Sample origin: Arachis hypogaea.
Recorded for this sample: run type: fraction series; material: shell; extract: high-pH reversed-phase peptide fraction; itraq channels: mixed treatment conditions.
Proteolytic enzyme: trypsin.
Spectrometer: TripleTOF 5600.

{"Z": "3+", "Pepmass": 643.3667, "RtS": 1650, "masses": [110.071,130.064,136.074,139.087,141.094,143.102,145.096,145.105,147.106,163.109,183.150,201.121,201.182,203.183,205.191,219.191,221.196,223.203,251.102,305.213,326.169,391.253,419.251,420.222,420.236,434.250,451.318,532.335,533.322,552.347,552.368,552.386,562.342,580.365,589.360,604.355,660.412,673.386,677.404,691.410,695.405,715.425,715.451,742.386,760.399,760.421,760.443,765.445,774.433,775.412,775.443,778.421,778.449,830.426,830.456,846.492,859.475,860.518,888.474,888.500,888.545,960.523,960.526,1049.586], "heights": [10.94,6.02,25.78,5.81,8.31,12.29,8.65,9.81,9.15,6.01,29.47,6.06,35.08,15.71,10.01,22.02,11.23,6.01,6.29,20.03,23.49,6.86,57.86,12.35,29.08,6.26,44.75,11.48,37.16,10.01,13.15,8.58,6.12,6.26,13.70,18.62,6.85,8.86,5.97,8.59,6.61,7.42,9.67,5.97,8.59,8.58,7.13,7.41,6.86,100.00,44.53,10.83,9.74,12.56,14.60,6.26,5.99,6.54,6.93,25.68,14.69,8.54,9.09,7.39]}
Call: [iTRAQ8plex]-NLGADLPIDYTK[iTRAQ8plex]
Match confidence: 0.99
Modified residues: an iTRAQ 8-plex tag on the N-terminus and an iTRAQ 8-plex tag on K12; Formula: C73[13C]14H142N20[15N]2O26; Mass error: -4.8 ppm; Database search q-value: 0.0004; Source protein: Enoyl reductase (ER) domain-containing protein (Ahy_B06g085054, A0A444YTE4); Position in protein: 202-213
Peak labels: {"y1 +K[iTRAQ8plex]": 451.318, "y2 +T": 552.368, "y3 +Y": 715.425, "y4 +D": 830.456, "b1 +[iTRAQ8plex]-N": 419.251, "b2 +L": 532.335, "b3 +G": 589.360, "b5 +AD": 775.412, "b6 +L": 888.500, "a1": 391.253, "int DLP": 326.169, "Y immonium": 136.074, "whole tag": 305.213}